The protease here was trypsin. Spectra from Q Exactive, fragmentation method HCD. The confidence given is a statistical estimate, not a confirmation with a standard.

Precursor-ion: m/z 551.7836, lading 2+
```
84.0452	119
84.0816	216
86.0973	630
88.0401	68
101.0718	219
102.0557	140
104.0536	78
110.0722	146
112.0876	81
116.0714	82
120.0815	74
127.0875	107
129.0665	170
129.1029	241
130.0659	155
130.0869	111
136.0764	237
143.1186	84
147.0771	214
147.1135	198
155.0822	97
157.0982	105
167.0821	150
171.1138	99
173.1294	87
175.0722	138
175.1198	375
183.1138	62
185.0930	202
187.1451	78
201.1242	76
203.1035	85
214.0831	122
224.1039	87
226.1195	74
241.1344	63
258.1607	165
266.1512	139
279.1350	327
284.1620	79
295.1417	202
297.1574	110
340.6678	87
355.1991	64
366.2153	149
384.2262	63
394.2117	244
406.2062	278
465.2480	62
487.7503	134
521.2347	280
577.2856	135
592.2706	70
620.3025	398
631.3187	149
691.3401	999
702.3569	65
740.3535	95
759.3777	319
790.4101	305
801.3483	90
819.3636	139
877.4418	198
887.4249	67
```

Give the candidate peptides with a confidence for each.
AGPSVAVDSSGR
Assignment confidence: 99%

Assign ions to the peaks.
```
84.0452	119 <?>
84.0816	216 <?>
86.0973	630 <?>
88.0401	68 <immonium D>
101.0718	219 <a2>
102.0557	140 <?>
104.0536	78 <?>
110.0722	146 <?>
112.0876	81 <immonium R-NH3>
116.0714	82 <?>
120.0815	74 <?>
127.0875	107 <?>
129.0665	170 <b2>
129.1029	241 <?>
130.0659	155 <?>
130.0869	111 <?>
136.0764	237 <?>
143.1186	84 <?>
147.0771	214 <?>
147.1135	198 <?>
155.0822	97 <?>
157.0982	105 <?>
167.0821	150 <?>
171.1138	99 <?>
173.1294	87 <?>
175.0722	138 <?>
175.1198	375 <y1>
183.1138	62 <?>
185.0930	202 <?>
187.1451	78 <?>
201.1242	76 <?>
203.1035	85 <?>
214.0831	122 <?>
224.1039	87 <?>
226.1195	74 <b3>
241.1344	63 <?>
258.1607	165 <?>
266.1512	139 <PSV-H2O internal>
279.1350	327 <?>
284.1620	79 <PSV internal>
295.1417	202 <b4-H2O>
297.1574	110 <?>
340.6678	87 <?>
355.1991	64 <PSVA internal>
366.2153	149 <?>
384.2262	63 <?>
394.2117	244 <b5-H2O>
406.2062	278 <y4>
465.2480	62 <b6-H2O>
487.7503	134 <y10²⁺>
521.2347	280 <y5>
577.2856	135 <?>
592.2706	70 <?>
620.3025	398 <y6>
631.3187	149 <?>
691.3401	999 <y7>
702.3569	65 <?>
740.3535	95 <?>
759.3777	319 <?>
790.4101	305 <y8>
801.3483	90 <?>
819.3636	139 <?>
877.4418	198 <y9>
887.4249	67 <?>
```

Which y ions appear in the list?
y1, y4, y5, y6, y7, y8, y9 and y10.

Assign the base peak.
m/z 691.3401 is y7: the last 7 residues (AVDSSGR), charge 1+.

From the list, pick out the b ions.
b2 and b3.